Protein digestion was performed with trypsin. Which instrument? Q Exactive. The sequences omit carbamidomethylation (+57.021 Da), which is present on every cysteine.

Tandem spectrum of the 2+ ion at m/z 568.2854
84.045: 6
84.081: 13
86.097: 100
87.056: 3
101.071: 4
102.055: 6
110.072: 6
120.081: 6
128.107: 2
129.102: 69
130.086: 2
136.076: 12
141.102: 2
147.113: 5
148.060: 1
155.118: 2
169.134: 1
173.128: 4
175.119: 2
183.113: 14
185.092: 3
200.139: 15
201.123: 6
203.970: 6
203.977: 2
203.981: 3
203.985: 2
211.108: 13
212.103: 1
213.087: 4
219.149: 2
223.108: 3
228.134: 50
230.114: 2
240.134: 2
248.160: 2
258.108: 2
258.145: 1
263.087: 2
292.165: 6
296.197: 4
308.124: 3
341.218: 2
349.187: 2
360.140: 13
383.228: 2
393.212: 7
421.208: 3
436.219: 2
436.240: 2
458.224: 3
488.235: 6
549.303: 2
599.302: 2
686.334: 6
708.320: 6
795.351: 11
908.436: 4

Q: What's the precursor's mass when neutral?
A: In daltons, 1134.556, from (m/z − 1.00728) × 2.

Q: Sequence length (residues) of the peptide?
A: Peptide length = 10 residues.

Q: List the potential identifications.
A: LNLSGYKPDE (confidence 99%)

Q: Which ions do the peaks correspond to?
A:
m/z 86.097: immonium L/I
m/z 228.134: b2
m/z 200.139: a2
m/z 183.113: internal-LS-H2O
m/z 211.108: b2-NH3
m/z 360.140: y3
m/z 84.081: immonium K-NH3
m/z 136.076: immonium Y
m/z 795.351: y7
m/z 488.235: y4
m/z 708.320: y6
m/z 201.123: internal-LS
m/z 102.055: immonium E
m/z 292.165: internal-YK
m/z 84.045: immonium E-H2O
m/z 908.436: y8
m/z 213.087: internal-PD
m/z 173.128: internal-LS-CO
m/z 87.056: immonium N
m/z 185.092: internal-PD-CO
m/z 308.124: internal-SGY
m/z 421.208: internal-LSGY
m/z 349.187: internal-GYK
m/z 341.218: b3
m/z 263.087: y2
m/z 436.219: internal-SGYK
m/z 240.134: internal-LSG-H2O
m/z 148.060: y1
m/z 258.145: internal-LSG